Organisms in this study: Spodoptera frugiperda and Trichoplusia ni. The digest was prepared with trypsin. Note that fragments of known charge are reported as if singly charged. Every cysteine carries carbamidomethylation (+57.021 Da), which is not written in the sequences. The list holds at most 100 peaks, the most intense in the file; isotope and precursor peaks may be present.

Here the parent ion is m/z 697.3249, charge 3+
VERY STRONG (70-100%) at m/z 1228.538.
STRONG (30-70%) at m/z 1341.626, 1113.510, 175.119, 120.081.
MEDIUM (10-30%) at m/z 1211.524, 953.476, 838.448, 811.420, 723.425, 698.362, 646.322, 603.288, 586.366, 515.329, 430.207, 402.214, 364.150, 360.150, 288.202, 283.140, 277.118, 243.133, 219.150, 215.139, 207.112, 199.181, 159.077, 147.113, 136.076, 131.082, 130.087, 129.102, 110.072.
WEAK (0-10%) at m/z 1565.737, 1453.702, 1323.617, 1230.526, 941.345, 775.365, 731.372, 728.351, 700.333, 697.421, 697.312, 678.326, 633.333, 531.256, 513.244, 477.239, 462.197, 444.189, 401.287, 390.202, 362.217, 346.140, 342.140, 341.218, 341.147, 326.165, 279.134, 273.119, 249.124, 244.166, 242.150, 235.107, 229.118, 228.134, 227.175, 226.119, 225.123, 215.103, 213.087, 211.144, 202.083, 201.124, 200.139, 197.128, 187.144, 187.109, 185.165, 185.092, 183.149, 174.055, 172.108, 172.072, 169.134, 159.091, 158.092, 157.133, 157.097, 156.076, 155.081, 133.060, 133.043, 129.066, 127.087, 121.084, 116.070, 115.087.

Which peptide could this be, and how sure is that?
TGNSFELLN[+0.9840]CDDHANILR, probability 0.99

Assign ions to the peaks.
y1+ +R: 175.119
y2+ +L: 288.202
y3+ +I: 401.287
y4+ +N: 515.329
y5+ +A: 586.366
y6+ +H: 723.425
y6++: 362.217
y7+ +D: 838.448
y8+ +D: 953.476
y8++: 477.239
y9+ +C: 1113.510
y10+ +N[+0.9840]: 1228.538
y11+ +L: 1341.626
b2+ +TG: 159.077
b3+ +N: 273.119
b4+ +S: 360.150
y1-NH3+: 158.092
y10-NH3+: 1211.524
y11-H2O+: 1323.617
y13-H2O+: 1565.737
b4-H2O+: 342.140
a2+: 131.082
internal GN: 172.072
internal LL-CO: 199.181
internal NI-CO: 200.139
internal LN[+0.9840]-CO: 201.124
internal NS: 202.083
internal SF-CO: 207.112
internal EL-CO: 215.139
internal EL-H2O: 225.123
internal LL: 227.175
internal NI: 228.134
internal LN[+0.9840]: 229.118
internal SF: 235.107
internal EL: 243.133
internal FE-CO: 249.124
internal FE: 277.118
internal NIL: 341.218
internal SFE-H2O: 346.140
internal SFE: 364.150
internal FEL: 390.202
Imm-H: 110.072
Imm-F: 120.081
Imm-C(cam): 133.043
Imm-F 13C: 121.084

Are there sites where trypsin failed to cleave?
None.

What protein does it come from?
18S rRNA (pseudouridine-N1)-methyltransferase (LOC118262570, A0A2H1W0H8, Spodoptera frugiperda), residues 49 to 66; the same sequence is also encoded elsewhere (other genes: 1).

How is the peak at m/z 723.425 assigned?
At m/z 723.425: y6+, corresponding to the last 6 residues (HANILR), charge 1+.